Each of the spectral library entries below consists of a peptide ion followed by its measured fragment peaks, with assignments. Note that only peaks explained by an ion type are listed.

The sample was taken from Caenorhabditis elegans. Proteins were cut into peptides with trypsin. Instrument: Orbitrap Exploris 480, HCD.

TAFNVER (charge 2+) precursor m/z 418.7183
Mz:120.08, h:51, label:imm F;
Mz:145.10, h:93, label:a2;
Mz:173.09, h:40, label:b2;
Mz:175.12, h:26, label:y1;
Mz:262.12, h:8, label:int FN;
Mz:287.13, h:5, label:y2-NH3;
Mz:304.16, h:6, label:y2;
Mz:403.23, h:15, label:y3;
Mz:500.25, h:7, label:y4-NH3;
Mz:517.27, h:43, label:y4;
Mz:647.31, h:6, label:y5-NH3;
Mz:664.34, h:100, label:y5;
Mz:735.37, h:11, label:y6
Probability: 99%

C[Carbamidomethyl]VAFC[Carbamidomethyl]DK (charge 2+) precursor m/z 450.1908
Mz:120.08, h:10, label:imm F;
Mz:129.10, h:15, label:y1-H2O;
Mz:130.09, h:9, label:y1-NH3;
Mz:133.04, h:27, label:a1;
Mz:147.11, h:14, label:y1;
Mz:191.12, h:4, label:int AF-CO;
Mz:219.11, h:5, label:int AF;
Mz:232.11, h:100, label:a2;
Mz:244.13, h:2, label:y2-H2O;
Mz:260.11, h:13, label:b2;
Mz:262.14, h:11, label:y2;
Mz:276.06, h:9, label:int C[Carbamidomethyl]D;
Mz:308.10, h:2, label:int FC[Carbamidomethyl];
Mz:331.14, h:5, label:b3;
Mz:379.14, h:5, label:int AFC[Carbamidomethyl];
Mz:404.16, h:2, label:y3-H2O;
Mz:422.17, h:29, label:y3;
Mz:423.13, h:2, label:int FC[Carbamidomethyl]D;
Mz:441.19, h:5, label:prec-H2O^2;
Mz:494.17, h:2, label:int AFC[Carbamidomethyl]D;
Mz:569.23, h:20, label:y4;
Mz:640.27, h:74, label:y5;
Mz:739.35, h:9, label:y6
Probability: 99%

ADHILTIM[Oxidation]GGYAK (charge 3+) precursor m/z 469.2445
Mz:129.10, h:100, label:y1-H2O;
Mz:130.09, h:39, label:y1-NH3;
Mz:136.07, h:84, label:imm Y;
Mz:147.11, h:71, label:y1;
Mz:201.12, h:16, label:y2-NH3;
Mz:218.15, h:35, label:y2;
Mz:235.11, h:22, label:int YA;
Mz:278.11, h:30, label:int GGY;
Mz:289.65, h:38, label:y6-CH4SO^2;
Mz:321.65, h:17, label:y6^2;
Mz:324.13, h:78, label:b3;
Mz:437.21, h:46, label:b4;
Mz:438.23, h:30, label:y4;
Mz:495.25, h:80, label:y5;
Mz:550.30, h:36, label:b5;
Mz:578.29, h:59, label:y6-CH4SO;
Mz:633.33, h:79, label:b6-H2O;
Mz:642.29, h:84, label:y6;
Mz:651.35, h:61, label:b6;
Mz:746.42, h:18, label:b7-H2O
Probability: 99%

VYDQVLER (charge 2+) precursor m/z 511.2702
Mz:136.07, h:74, label:imm Y;
Mz:158.09, h:3, label:y1-NH3;
Mz:175.12, h:22, label:y1;
Mz:185.16, h:4, label:int VL-CO;
Mz:213.16, h:2, label:int VL;
Mz:235.14, h:64, label:a2;
Mz:243.13, h:3, label:int LE;
Mz:244.09, h:5, label:int DQ;
Mz:251.10, h:3, label:int YD-CO;
Mz:263.14, h:10, label:b2;
Mz:279.10, h:4, label:int YD;
Mz:304.16, h:8, label:y2;
Mz:343.16, h:5, label:int DQV;
Mz:378.16, h:4, label:b3;
Mz:407.16, h:2, label:int YDQ;
Mz:417.24, h:16, label:y3;
Mz:516.31, h:14, label:y4;
Mz:626.36, h:4, label:y5-H2O;
Mz:627.34, h:7, label:y5-NH3;
Mz:644.37, h:27, label:y5;
Mz:742.37, h:5, label:y6-NH3;
Mz:759.40, h:100, label:y6;
Mz:905.43, h:3, label:y7-NH3;
Mz:922.46, h:38, label:y7
Probability: 99%